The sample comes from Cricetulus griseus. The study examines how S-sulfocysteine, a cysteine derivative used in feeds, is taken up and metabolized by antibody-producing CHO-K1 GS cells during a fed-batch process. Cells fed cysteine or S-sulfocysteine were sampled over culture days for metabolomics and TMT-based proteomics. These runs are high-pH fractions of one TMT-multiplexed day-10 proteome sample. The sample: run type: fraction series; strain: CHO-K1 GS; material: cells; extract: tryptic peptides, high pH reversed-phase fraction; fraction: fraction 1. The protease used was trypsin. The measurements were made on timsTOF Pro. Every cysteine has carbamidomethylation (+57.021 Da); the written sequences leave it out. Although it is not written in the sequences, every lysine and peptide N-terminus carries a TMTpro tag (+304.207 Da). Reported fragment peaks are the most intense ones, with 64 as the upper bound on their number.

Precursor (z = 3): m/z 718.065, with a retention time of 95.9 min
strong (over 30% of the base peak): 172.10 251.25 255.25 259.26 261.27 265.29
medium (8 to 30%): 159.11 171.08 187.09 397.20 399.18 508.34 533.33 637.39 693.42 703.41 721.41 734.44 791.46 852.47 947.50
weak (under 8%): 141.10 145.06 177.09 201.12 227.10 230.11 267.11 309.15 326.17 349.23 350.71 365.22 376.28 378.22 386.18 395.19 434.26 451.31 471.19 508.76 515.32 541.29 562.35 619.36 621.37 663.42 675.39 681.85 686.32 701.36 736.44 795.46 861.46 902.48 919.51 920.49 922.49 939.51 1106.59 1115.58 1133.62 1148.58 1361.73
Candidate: EVSTPEVSVEGPEGK
Match confidence: fairly high
Also possible: -
PTMs: only the fixed ones
Chemical formula: C81[13C]14H156N18[15N]4O33
Share of listed intensity explained: 18%
Bonds covered: 10 of 14
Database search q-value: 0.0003
Observed mass: 2151.173 Da
Cleavage: one end was not made by the enzyme
Ion assignments: {"internal-PEV": 326.17, "b1": 434.26, "y2": 508.34, "b2-H2O": 515.32, "b2": 533.33, "y3": 637.39, "b4": 721.41, "y4": 734.44, "y5": 791.46, "y6-H2O": 902.48, "y6": 920.49, "b6": 947.50, "y8": 1106.59, "b8-H2O": 1115.58, "b10": 1361.73}